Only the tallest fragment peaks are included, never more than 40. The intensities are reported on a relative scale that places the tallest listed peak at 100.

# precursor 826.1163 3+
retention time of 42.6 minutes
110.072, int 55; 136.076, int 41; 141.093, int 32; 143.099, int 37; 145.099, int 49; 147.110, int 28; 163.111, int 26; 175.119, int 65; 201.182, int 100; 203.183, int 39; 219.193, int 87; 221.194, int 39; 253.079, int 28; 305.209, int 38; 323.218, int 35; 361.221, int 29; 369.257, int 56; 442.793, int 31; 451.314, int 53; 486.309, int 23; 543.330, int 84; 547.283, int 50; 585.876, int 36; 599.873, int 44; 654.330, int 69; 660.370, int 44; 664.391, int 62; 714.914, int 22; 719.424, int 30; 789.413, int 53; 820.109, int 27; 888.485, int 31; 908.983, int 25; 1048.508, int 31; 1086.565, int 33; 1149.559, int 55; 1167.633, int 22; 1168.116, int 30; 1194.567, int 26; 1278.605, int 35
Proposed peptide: (itraq8)-K(itraq8)FSNLETC(cam)VEIGESVR, probability 99%
Chemical formula: C93[13C]14H178N28[15N]2O34S
Monoisotopic mass: 2475.3253 Da
Matched intensity: 45%
Protein match: Ribose-phosphate pyrophosphokinase 2 (C7M84_020886, A0A423SAV2)
Position in protein: 91-106
Taxon: Penaeus vannamei
Observed mass: 2475.327 Da
Order not shown by the fragments: G12-E13, S14-V15
Annotation: 175.12: y1 | 361.22: y3 | 547.28: y5 | 660.37: y6 | 789.41: y7 | 888.49: y8 | 1048.51: y9 | 1149.56: y10 | 1278.61: y11 | 369.26: b1++ | 442.79: b2++ | 486.31: b3++ | 543.33: b4++ | 599.87: b5++ | 664.39: b6++ | 714.91: b7++ | 908.98: b10++ | 820.11: precursor-H2O+++

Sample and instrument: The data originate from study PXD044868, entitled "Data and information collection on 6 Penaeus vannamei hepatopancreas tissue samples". In terms of species, the sample is from Penaeus vannamei. The sample: material: hepatopancreas; treatment: white spot syndrome virus infection; time: 12 h post infection. Protein digestion was performed with trypsin. MS used: Q Exactive HF.